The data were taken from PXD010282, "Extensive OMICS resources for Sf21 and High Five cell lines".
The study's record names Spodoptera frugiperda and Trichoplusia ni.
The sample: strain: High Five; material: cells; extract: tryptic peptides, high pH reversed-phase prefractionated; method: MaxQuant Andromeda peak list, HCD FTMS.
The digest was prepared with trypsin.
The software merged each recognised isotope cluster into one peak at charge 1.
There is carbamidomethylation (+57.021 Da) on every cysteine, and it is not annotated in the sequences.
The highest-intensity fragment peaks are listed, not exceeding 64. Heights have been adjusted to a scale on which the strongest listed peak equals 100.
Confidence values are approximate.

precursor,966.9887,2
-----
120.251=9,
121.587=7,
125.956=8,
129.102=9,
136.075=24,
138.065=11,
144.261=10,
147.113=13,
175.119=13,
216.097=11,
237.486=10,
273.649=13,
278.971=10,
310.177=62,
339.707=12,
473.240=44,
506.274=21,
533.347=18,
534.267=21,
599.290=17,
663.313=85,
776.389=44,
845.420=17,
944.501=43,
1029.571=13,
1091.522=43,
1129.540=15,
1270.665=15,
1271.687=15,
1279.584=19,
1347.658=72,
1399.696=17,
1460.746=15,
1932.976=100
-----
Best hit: [-17.0265]-QLATHELSVEQQLYYK, secure
Theoretical neutral mass: 1931.9629 Da
Precursor mass error: -0.0 ppm
Intensity explained: 75%
Cleavages seen: 8 of 15
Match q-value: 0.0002
Order taken from the database: Q1-H5, S8-E10
Fragment assignments: 129.102 [y1-18]; 136.075 [immonium Y]; 147.113 [y1]; 310.177 [y2]; 473.240 [y3]; 506.274 [a5]; 534.267 [b5]; 663.313 [b6]; 776.389 [b7]; 845.420 [b8-18]; 944.501 [b9-18]; 1091.522 [b10]; 1270.665 [y10]; 1347.658 [b12]; 1399.696 [y11]; 1460.746 [b13]; 1932.976 [precursor]